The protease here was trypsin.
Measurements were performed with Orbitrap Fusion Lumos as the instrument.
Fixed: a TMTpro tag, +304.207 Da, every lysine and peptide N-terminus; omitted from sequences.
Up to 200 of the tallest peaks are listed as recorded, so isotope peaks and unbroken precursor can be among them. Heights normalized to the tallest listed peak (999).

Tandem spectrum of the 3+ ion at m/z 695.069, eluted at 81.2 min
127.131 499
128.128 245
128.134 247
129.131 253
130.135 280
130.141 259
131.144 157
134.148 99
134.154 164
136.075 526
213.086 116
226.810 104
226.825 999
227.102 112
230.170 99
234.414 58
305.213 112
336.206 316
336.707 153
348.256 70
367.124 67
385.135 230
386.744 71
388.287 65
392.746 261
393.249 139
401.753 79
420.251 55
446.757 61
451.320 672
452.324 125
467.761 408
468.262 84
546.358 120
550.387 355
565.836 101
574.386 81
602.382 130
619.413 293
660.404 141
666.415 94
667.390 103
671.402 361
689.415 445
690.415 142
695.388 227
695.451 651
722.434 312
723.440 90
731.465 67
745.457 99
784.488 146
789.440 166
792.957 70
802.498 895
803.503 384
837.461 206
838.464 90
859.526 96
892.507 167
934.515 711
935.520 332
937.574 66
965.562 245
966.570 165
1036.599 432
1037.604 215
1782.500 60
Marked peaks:
ion	m/z
y1 +K	451.32
y2 +V	550.39
y4 +GD	722.43
y5 +D	837.46
y6 +P	934.52
y6++	467.76
b3 +PSL	602.38
b4 +S	689.42
b5 +L	802.50
b6 +Y	965.56
b7 +A	1036.60
y12-NH3++	789.44
b4-H2O	671.40
b5-H2O	784.49
a3	574.39
internal PD	213.09
internal PDGD	385.14
immonium Y	136.08
cleaved tag	305.21
reporter	127.13
reporter	128.13
reporter	128.13
reporter	129.13
reporter	130.14
reporter	130.14
reporter	131.14
reporter	134.15
reporter	134.15
y1 M+1	452.32
y6++ M+1	468.26
b4 M+1	690.42
y4 M+1	723.44
b5 M+1	803.50
y5 M+1	838.46
y6 M+1	935.52
b6 M+1	966.57
b7 M+1	1037.60
Assignment: PSLSLYAIPDGDVK
ID confidence: 0.99
Not ruled out: none close
PTMs: only the fixed ones
Explained intensity: 67%
Cleavages seen: 10 of 13
Neutral mass: 2082.185 Da
Specificity: one end was not made by the enzyme
Order taken from the database: P1-L3, G11-D12